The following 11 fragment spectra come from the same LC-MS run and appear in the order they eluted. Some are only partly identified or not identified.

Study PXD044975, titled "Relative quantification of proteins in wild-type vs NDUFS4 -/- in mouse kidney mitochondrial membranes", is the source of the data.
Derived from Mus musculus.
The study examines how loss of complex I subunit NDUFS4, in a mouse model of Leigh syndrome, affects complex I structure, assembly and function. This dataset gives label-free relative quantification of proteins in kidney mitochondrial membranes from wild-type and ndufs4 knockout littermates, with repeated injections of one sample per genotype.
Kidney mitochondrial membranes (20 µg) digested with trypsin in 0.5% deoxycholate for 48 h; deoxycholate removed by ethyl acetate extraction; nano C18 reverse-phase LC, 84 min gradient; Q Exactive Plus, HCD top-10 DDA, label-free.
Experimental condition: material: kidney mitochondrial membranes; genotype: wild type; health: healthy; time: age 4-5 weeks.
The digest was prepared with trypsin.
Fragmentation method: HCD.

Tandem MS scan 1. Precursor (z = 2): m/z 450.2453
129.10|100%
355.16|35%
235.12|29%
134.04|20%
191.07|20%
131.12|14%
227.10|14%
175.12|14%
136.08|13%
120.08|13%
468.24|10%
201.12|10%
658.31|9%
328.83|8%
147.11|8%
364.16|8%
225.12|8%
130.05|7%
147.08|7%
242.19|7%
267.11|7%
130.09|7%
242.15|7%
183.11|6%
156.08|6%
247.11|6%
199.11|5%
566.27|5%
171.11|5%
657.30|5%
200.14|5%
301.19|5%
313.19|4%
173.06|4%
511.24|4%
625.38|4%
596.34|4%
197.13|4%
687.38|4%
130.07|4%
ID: LKPEQLGD (favoured, 65%)
Marked peaks:
129.10|100% [unknown]
355.16|35% [unknown]
235.12|29% [unknown]
134.04|20% [y1]
191.07|20% [y2]
131.12|14% [unknown]
227.10|14% [unknown]
175.12|14% [unknown]
136.08|13% [unknown]
120.08|13% [unknown]
468.24|10% [unknown]
201.12|10% [unknown]
658.31|9% [y6]
328.83|8% [unknown]
147.11|8% [unknown]
364.16|8% [unknown]
225.12|8% [unknown]
130.05|7% [unknown]
147.08|7% [unknown]
242.19|7% [b2]
267.11|7% [unknown]
130.09|7% [unknown]
242.15|7% [unknown]
183.11|6% [unknown]
156.08|6% [unknown]
247.11|6% [unknown]
199.11|5% [unknown]
566.27|5% [unknown]
171.11|5% [unknown]
657.30|5% [unknown]
200.14|5% [unknown]
301.19|5% [unknown]
313.19|4% [unknown]
173.06|4% [y2-H2O]
511.24|4% [unknown]
625.38|4% [unknown]
596.34|4% [b5]
197.13|4% [unknown]
687.38|4% [unknown]
130.07|4% [unknown]

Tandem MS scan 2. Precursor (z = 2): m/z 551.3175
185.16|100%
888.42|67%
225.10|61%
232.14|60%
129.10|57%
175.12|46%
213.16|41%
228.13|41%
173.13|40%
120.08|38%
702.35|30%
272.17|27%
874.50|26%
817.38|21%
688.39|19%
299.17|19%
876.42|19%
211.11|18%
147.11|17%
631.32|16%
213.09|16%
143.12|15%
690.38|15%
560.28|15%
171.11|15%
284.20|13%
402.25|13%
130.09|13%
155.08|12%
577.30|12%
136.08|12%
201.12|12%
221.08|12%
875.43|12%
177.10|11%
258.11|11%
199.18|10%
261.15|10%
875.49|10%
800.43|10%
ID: VQAILNTTNK (secure, 99%)
PTMs: none; Explained intensity: 23%
Marked peaks:
185.16|100% [unknown]
888.42|67% [unknown]
225.10|61% [unknown]
232.14|60% [unknown]
129.10|57% [y1-H2O]
175.12|46% [unknown]
213.16|41% [unknown]
228.13|41% [b2]
173.13|40% [unknown]
120.08|38% [unknown]
702.35|30% [unknown]
272.17|27% [unknown]
874.50|26% [y8]
817.38|21% [unknown]
688.39|19% [unknown]
299.17|19% [b3]
876.42|19% [unknown]
211.11|18% [b2-NH3]
147.11|17% [y1]
631.32|16% [unknown]
213.09|16% [unknown]
143.12|15% [unknown]
690.38|15% [y6]
560.28|15% [unknown]
171.11|15% [unknown]
284.20|13% [unknown]
402.25|13% [unknown]
130.09|13% [y1-NH3]
155.08|12% [unknown]
577.30|12% [y5]
136.08|12% [unknown]
201.12|12% [unknown]
221.08|12% [unknown]
875.43|12% [unknown]
177.10|11% [unknown]
258.11|11% [unknown]
199.18|10% [unknown]
261.15|10% [y2]
875.49|10% [unknown]
800.43|10% [unknown]

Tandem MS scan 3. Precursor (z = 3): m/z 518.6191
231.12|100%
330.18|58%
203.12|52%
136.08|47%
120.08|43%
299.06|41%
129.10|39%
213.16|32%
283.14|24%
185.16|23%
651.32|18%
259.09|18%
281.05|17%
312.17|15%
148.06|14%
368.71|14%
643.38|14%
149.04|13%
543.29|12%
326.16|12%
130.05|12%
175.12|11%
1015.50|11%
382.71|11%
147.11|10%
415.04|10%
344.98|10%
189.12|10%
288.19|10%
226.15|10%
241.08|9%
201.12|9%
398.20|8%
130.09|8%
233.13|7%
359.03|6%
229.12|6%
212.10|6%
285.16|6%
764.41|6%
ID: LDREHLFPTAQVK (favoured, 80%)
Marked peaks:
231.12|100% [unknown]
330.18|58% [unknown]
203.12|52% [unknown]
136.08|47% [unknown]
120.08|43% [immonium F]
299.06|41% [unknown]
129.10|39% [y1-H2O]
213.16|32% [unknown]
283.14|24% [unknown]
185.16|23% [unknown]
651.32|18% [b5]
259.09|18% [unknown]
281.05|17% [unknown]
312.17|15% [unknown]
148.06|14% [unknown]
368.71|14% [unknown]
643.38|14% [y6]
149.04|13% [unknown]
543.29|12% [unknown]
326.16|12% [b5²⁺]
130.05|12% [unknown]
175.12|11% [unknown]
1015.50|11% [unknown]
382.71|11% [b6²⁺]
147.11|10% [y1]
415.04|10% [unknown]
344.98|10% [unknown]
189.12|10% [unknown]
288.19|10% [unknown]
226.15|10% [unknown]
241.08|9% [unknown]
201.12|9% [a2]
398.20|8% [unknown]
130.09|8% [y1-NH3]
233.13|7% [unknown]
359.03|6% [unknown]
229.12|6% [b2]
212.10|6% [unknown]
285.16|6% [unknown]
764.41|6% [b6]

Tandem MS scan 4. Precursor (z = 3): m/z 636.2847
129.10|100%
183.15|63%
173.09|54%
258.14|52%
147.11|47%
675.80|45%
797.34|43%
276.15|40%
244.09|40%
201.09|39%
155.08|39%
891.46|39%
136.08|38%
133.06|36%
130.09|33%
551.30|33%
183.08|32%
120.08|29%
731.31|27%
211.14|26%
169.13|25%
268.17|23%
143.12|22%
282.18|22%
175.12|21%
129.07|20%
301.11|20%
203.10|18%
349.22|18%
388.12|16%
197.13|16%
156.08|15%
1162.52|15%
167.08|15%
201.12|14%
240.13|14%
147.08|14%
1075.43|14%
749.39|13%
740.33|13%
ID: EAIN[Deamidated]QGMDEELERDEK (uncertain, 55%); EAINQ[Deamidated]GMDEELERDEK (outside chance, 35%)
Marked peaks (top candidate):
129.10|100% [y1-H2O]
183.15|63% [unknown]
173.09|54% [a2]
258.14|52% [y2-H2O]
147.11|47% [y1]
675.80|45% [y11²⁺]
797.34|43% [y13²⁺]
276.15|40% [y2]
244.09|40% [unknown]
201.09|39% [b2]
155.08|39% [unknown]
891.46|39% [unknown]
136.08|38% [unknown]
133.06|36% [unknown]
130.09|33% [y1-NH3]
551.30|33% [unknown]
183.08|32% [b2-H2O]
120.08|29% [unknown]
731.31|27% [y12-NH3²⁺]
211.14|26% [unknown]
169.13|25% [unknown]
268.17|23% [unknown]
143.12|22% [unknown]
282.18|22% [unknown]
175.12|21% [unknown]
129.07|20% [unknown]
301.11|20% [N[Deamidated]QG internal]
203.10|18% [unknown]
349.22|18% [unknown]
388.12|16% [unknown]
197.13|16% [unknown]
156.08|15% [unknown]
1162.52|15% [y9]
167.08|15% [unknown]
201.12|14% [unknown]
240.13|14% [unknown]
147.08|14% [unknown]
1075.43|14% [unknown]
749.39|13% [unknown]
740.33|13% [unknown]

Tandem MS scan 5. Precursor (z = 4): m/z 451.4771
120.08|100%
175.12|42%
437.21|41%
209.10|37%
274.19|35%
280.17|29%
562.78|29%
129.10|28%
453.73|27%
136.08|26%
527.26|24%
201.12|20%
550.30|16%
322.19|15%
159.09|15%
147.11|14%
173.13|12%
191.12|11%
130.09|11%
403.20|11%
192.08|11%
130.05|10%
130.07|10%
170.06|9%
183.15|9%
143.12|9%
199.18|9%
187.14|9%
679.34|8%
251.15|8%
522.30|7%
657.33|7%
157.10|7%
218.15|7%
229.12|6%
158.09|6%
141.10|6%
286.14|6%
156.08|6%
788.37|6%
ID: AHLDIEAFTMDREVR (secure, 99%)
PTMs: none; Explained intensity: 67%
Marked peaks:
120.08|100% [immonium F]
175.12|42% [y1]
437.21|41% [b4]
209.10|37% [b2]
274.19|35% [y2]
280.17|29% [y4²⁺]
562.78|29% [y9²⁺]
129.10|28% [unknown]
453.73|27% [y7²⁺]
136.08|26% [unknown]
527.26|24% [y8²⁺]
201.12|20% [LD-CO internal]
550.30|16% [b5]
322.19|15% [b3]
159.09|15% [unknown]
147.11|14% [unknown]
173.13|12% [unknown]
191.12|11% [unknown]
130.09|11% [unknown]
403.20|11% [unknown]
192.08|11% [unknown]
130.05|10% [unknown]
130.07|10% [unknown]
170.06|9% [unknown]
183.15|9% [unknown]
143.12|9% [unknown]
199.18|9% [unknown]
187.14|9% [unknown]
679.34|8% [b6]
251.15|8% [HL internal]
522.30|7% [a5]
657.33|7% [y5-NH3]
157.10|7% [unknown]
218.15|7% [unknown]
229.12|6% [LD internal]
158.09|6% [y1-NH3]
141.10|6% [unknown]
286.14|6% [unknown]
156.08|6% [unknown]
788.37|6% [y6-NH3]

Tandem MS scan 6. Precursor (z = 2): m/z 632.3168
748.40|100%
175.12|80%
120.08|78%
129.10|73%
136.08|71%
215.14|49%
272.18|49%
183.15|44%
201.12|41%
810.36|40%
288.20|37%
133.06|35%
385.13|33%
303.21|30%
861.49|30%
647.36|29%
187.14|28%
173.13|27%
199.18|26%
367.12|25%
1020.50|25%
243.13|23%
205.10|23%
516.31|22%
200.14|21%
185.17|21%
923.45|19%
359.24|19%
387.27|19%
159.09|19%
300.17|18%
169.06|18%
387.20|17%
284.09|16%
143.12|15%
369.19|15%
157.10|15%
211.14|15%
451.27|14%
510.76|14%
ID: EGDTLTMEVLR (secure, 99%)
PTMs: none; Explained intensity: 30%
Marked peaks:
748.40|100% [y6]
175.12|80% [y1]
120.08|78% [unknown]
129.10|73% [unknown]
136.08|71% [unknown]
215.14|49% [unknown]
272.18|49% [unknown]
183.15|44% [unknown]
201.12|41% [unknown]
810.36|40% [unknown]
288.20|37% [y2]
133.06|35% [unknown]
385.13|33% [b4-H2O]
303.21|30% [unknown]
861.49|30% [y7]
647.36|29% [y5]
187.14|28% [unknown]
173.13|27% [unknown]
199.18|26% [unknown]
367.12|25% [unknown]
1020.50|25% [unknown]
243.13|23% [unknown]
205.10|23% [unknown]
516.31|22% [y4]
200.14|21% [unknown]
185.17|21% [unknown]
923.45|19% [unknown]
359.24|19% [unknown]
387.27|19% [y3]
159.09|19% [unknown]
300.17|18% [unknown]
169.06|18% [b2-H2O]
387.20|17% [unknown]
284.09|16% [b3-H2O]
143.12|15% [unknown]
369.19|15% [unknown]
157.10|15% [unknown]
211.14|15% [unknown]
451.27|14% [unknown]
510.76|14% [unknown]

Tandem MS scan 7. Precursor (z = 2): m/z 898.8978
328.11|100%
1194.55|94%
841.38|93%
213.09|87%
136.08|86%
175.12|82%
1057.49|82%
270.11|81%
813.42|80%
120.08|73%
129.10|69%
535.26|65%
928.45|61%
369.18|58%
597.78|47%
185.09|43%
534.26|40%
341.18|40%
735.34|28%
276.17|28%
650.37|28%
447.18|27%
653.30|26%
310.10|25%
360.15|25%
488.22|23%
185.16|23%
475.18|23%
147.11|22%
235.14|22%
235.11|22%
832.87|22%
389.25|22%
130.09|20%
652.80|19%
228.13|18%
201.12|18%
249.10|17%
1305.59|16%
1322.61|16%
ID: DPDFQHEDYNFLTR (secure, 99%)
PTMs: none; Explained intensity: 69%
Marked peaks:
328.11|100% [b3]
1194.55|94% [y9]
841.38|93% [y13²⁺]
213.09|87% [b2]
136.08|86% [immonium Y]
175.12|82% [y1]
1057.49|82% [y8]
270.11|81% [unknown]
813.42|80% [y6]
120.08|73% [immonium F]
129.10|69% [unknown]
535.26|65% [unknown]
928.45|61% [y7]
369.18|58% [unknown]
597.78|47% [y9²⁺]
185.09|43% [a2]
534.26|40% [unknown]
341.18|40% [unknown]
735.34|28% [y11²⁺]
276.17|28% [y2]
650.37|28% [y5]
447.18|27% [unknown]
653.30|26% [y10-NH3²⁺]
310.10|25% [b3-H2O]
360.15|25% [PDF internal]
488.22|23% [PDFQ internal]
185.16|23% [unknown]
475.18|23% [b4]
147.11|22% [unknown]
235.14|22% [unknown]
235.11|22% [unknown]
832.87|22% [y13-NH3²⁺]
389.25|22% [y3]
130.09|20% [unknown]
652.80|19% [y10-H2O²⁺]
228.13|18% [unknown]
201.12|18% [unknown]
249.10|17% [unknown]
1305.59|16% [y10-NH3]
1322.61|16% [y10]

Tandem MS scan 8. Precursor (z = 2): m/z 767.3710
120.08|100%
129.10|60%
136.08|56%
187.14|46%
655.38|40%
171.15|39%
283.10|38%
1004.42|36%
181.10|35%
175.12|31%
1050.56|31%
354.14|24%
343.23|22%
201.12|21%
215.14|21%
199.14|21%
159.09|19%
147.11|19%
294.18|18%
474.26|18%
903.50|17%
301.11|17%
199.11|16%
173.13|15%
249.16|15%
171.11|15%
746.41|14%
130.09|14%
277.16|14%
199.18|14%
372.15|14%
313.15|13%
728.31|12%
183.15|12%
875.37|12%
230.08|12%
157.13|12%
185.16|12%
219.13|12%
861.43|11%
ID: HQSGGNFFEPTLLS (favoured, 75%)
Marked peaks:
120.08|100% [immonium F]
129.10|60% [unknown]
136.08|56% [unknown]
187.14|46% [unknown]
655.38|40% [unknown]
171.15|39% [unknown]
283.10|38% [unknown]
1004.42|36% [b9]
181.10|35% [unknown]
175.12|31% [unknown]
1050.56|31% [unknown]
354.14|24% [unknown]
343.23|22% [unknown]
201.12|21% [y2-H2O]
215.14|21% [unknown]
199.14|21% [unknown]
159.09|19% [unknown]
147.11|19% [unknown]
294.18|18% [unknown]
474.26|18% [unknown]
903.50|17% [unknown]
301.11|17% [unknown]
199.11|16% [unknown]
173.13|15% [unknown]
249.16|15% [unknown]
171.11|15% [unknown]
746.41|14% [unknown]
130.09|14% [unknown]
277.16|14% [unknown]
199.18|14% [unknown]
372.15|14% [unknown]
313.15|13% [unknown]
728.31|12% [b7]
183.15|12% [unknown]
875.37|12% [b8]
230.08|12% [unknown]
157.13|12% [unknown]
185.16|12% [unknown]
219.13|12% [y2]
861.43|11% [unknown]

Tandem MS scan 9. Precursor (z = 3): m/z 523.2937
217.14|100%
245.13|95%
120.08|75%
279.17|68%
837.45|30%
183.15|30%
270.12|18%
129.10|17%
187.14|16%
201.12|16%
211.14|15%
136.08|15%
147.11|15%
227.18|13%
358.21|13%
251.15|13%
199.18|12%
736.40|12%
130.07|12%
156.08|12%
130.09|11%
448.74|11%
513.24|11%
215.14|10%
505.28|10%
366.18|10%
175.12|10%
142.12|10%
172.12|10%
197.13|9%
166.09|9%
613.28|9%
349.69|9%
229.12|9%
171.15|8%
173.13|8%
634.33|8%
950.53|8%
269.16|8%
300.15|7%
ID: KGDFVALFPPLIHN (outside chance, 35%); IHLKTHTSNKPYK with an M+1 precursor (outside chance, 35%)
Marked peaks (top candidate):
217.14|100% [unknown]
245.13|95% [unknown]
120.08|75% [immonium F]
279.17|68% [unknown]
837.45|30% [y7]
183.15|30% [unknown]
270.12|18% [y2]
129.10|17% [unknown]
187.14|16% [unknown]
201.12|16% [unknown]
211.14|15% [unknown]
136.08|15% [unknown]
147.11|15% [unknown]
227.18|13% [unknown]
358.21|13% [unknown]
251.15|13% [unknown]
199.18|12% [unknown]
736.40|12% [unknown]
130.07|12% [unknown]
156.08|12% [unknown]
130.09|11% [unknown]
448.74|11% [unknown]
513.24|11% [unknown]
215.14|10% [unknown]
505.28|10% [unknown]
366.18|10% [y3-NH3]
175.12|10% [unknown]
142.12|10% [unknown]
172.12|10% [unknown]
197.13|9% [unknown]
166.09|9% [unknown]
613.28|9% [unknown]
349.69|9% [unknown]
229.12|9% [unknown]
171.15|8% [unknown]
173.13|8% [unknown]
634.33|8% [unknown]
950.53|8% [y8]
269.16|8% [unknown]
300.15|7% [unknown]

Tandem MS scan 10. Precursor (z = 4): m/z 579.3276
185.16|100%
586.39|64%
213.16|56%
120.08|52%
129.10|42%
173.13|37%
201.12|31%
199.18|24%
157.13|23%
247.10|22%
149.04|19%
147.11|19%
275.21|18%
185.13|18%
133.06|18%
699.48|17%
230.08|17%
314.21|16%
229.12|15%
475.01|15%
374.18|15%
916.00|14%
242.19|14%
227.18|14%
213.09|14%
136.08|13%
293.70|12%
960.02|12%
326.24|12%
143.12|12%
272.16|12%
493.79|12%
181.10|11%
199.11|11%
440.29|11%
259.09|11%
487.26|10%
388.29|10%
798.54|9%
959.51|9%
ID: VLLASPDLQEAVEEVLPTLKK + a sodium ion in place of a proton (+21.982 Da) (site open) (probable, 90%)
Marked peaks:
185.16|100% [a2]
586.39|64% [y5]
213.16|56% [b2]
120.08|52% [unknown]
129.10|42% [y1-H2O]
173.13|37% [unknown]
201.12|31% [unknown]
199.18|24% [unknown]
157.13|23% [unknown]
247.10|22% [unknown]
149.04|19% [unknown]
147.11|19% [y1]
275.21|18% [y2]
185.13|18% [unknown]
133.06|18% [unknown]
699.48|17% [y6]
230.08|17% [unknown]
314.21|16% [unknown]
229.12|15% [unknown]
475.01|15% [unknown]
374.18|15% [unknown]
916.00|14% [y16²⁺]
242.19|14% [unknown]
227.18|14% [unknown]
213.09|14% [unknown]
136.08|13% [unknown]
293.70|12% [y5²⁺]
960.02|12% [unknown]
326.24|12% [b3]
143.12|12% [unknown]
272.16|12% [LAS internal]
493.79|12% [unknown]
181.10|11% [unknown]
199.11|11% [unknown]
440.29|11% [PTLK internal]
259.09|11% [unknown]
487.26|10% [unknown]
388.29|10% [y3]
798.54|9% [y7]
959.51|9% [b9]

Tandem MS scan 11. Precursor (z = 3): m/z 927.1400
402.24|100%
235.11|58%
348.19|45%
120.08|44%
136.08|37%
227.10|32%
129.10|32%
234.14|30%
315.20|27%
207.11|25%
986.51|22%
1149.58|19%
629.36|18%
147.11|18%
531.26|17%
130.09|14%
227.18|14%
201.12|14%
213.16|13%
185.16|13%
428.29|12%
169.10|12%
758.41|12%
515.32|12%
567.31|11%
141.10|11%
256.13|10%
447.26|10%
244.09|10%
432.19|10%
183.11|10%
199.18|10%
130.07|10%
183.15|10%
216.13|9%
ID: SFLVNPEPGYNVSLLYDLENLPASK (probable, 90%)
PTMs: none; Explained intensity: 91%
Marked peaks:
402.24|100% [y4]
235.11|58% [b2]
348.19|45% [b3]
120.08|44% [immonium F]
136.08|37% [immonium Y]
227.10|32% [PE internal]
129.10|32% [y1-H2O]
234.14|30% [y2]
315.20|27% [unknown]
207.11|25% [a2]
986.51|22% [y9]
1149.58|19% [y10]
629.36|18% [y6]
147.11|18% [y1]
531.26|17% [PGYNV internal]
130.09|14% [y1-NH3]
227.18|14% [LL internal]
201.12|14% [SL internal]
213.16|13% [LV internal]
185.16|13% [LV-CO internal]
428.29|12% [unknown]
169.10|12% [PA internal]
758.41|12% [y7]
515.32|12% [y5]
567.31|11% [unknown]
141.10|11% [PA-CO internal]
256.13|10% [PAS internal]
447.26|10% [b4]
244.09|10% [EN internal]
432.19|10% [PGYN internal]
183.11|10% [SL-H2O internal]
199.18|10% [LL-CO internal]
130.07|10% [unknown]
183.15|10% [unknown]
216.13|9% [y2-H2O]